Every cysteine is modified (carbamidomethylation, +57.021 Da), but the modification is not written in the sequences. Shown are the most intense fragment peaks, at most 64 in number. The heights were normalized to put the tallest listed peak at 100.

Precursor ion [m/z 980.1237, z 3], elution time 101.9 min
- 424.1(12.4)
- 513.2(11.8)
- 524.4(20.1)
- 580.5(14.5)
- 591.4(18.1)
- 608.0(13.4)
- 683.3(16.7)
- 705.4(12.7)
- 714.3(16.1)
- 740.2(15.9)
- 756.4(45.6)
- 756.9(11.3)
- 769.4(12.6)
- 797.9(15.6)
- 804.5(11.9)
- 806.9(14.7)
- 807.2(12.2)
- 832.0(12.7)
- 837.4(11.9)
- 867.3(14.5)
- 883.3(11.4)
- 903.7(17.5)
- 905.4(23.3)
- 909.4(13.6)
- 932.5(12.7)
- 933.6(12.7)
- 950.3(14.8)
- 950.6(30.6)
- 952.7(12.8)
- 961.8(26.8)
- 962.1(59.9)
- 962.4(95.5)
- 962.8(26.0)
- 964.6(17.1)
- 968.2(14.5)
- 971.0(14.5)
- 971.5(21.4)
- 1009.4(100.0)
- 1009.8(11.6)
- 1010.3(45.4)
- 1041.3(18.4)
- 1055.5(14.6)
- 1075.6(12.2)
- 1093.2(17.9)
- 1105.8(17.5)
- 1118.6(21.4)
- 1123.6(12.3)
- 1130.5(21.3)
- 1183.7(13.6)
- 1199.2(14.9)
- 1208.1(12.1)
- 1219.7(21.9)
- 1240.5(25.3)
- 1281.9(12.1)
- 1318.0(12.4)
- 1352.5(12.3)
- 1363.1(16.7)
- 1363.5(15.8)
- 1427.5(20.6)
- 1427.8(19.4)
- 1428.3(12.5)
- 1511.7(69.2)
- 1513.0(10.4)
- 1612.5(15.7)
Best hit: NVPELHTALTSYTPSSGGQDEMVFAMR - 90%
Modifications: none
Formula: C126H196N34O43S2
Theoretical neutral mass: 2937.3637 Da
Precursor mass error: -4.9 ppm
Bonds covered: 10 of 26
Protein: Ubiquitin carboxyl-terminal hydrolase (AB1Y20_005665, A0AB34J4S8)
Protein positions: 127-153
Taxon: Prymnesium parvum
Peak identities: 1511.7 y14 | 962.1 b19-H2O²⁺ | 756.4 y14²⁺ | 1240.5 y11 | 524.4 y4 | 1427.8 b13 | 1093.2 b21²⁺ | 1363.1 y25²⁺ | 714.3 b13²⁺ | 1199.2 b23-H2O²⁺ | 971.0 b19²⁺ | 1183.7 y10 | 909.4 y25³⁺ | 705.4 b13-H2O²⁺ | 807.2 y15²⁺ | 1208.1 b23²⁺ | 1281.9 b24²⁺ | 883.3 y7

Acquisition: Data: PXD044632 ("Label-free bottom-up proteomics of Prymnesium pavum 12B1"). Sample origin: Prymnesium parvum. Experimental condition: strain: 12B1; material: lyophilized cell pellet; extract: tryptic peptides (urea/SDS lysate). Protein cleavage by trypsin. Instrument and fragmentation method: Orbitrap Fusion, CID. Low-resolution MS/MS; allow 0.5 m/z on fragment masses.